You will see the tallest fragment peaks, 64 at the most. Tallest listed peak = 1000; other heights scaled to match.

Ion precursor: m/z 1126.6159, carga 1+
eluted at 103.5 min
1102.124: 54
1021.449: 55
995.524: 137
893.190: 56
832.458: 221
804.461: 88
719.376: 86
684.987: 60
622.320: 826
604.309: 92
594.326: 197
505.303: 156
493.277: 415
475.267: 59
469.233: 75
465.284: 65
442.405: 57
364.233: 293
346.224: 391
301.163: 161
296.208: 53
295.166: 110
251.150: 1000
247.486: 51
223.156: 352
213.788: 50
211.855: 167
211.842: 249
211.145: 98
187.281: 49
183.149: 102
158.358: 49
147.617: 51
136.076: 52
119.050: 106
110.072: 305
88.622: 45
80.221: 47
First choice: HLLEEPIYL (0.99)
Molecular formula: C54H83N11O15; Monoisotopic mass: 1125.6070 Da; Precursor error: +1.4 ppm; Share of listed intensity explained: 73%; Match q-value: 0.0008; Observed mass: 1125.609 Da; Order not fixed by the main ion series: H1-L2
What each peak is: 251.15: b2, 622.32: b5, 493.28: b4, 223.16: a2, 110.07: imm(H), 364.23: b3, 832.46: b7, 594.33: a5, 505.30: y4, 995.52: b8, 295.17: y2, 183.15: internal PI-CO, 211.15: internal PI, 604.31: b5-H2O, 804.46: a7, 719.38: b6, 469.23: internal LEEP, 465.28: a4, 475.27: b4-H2O, 136.08: imm(Y)

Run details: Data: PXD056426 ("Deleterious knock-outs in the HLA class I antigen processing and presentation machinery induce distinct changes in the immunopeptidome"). The material is from Homo sapiens. Sample details: strain: HAP1; material: cultured cells; extract: HLA class I immunopeptides (W6/32 immunoprecipitation). Digestion: none; peptides measured without protease treatment. Spectra were recorded on Q Exactive HF using HCD fragmentation.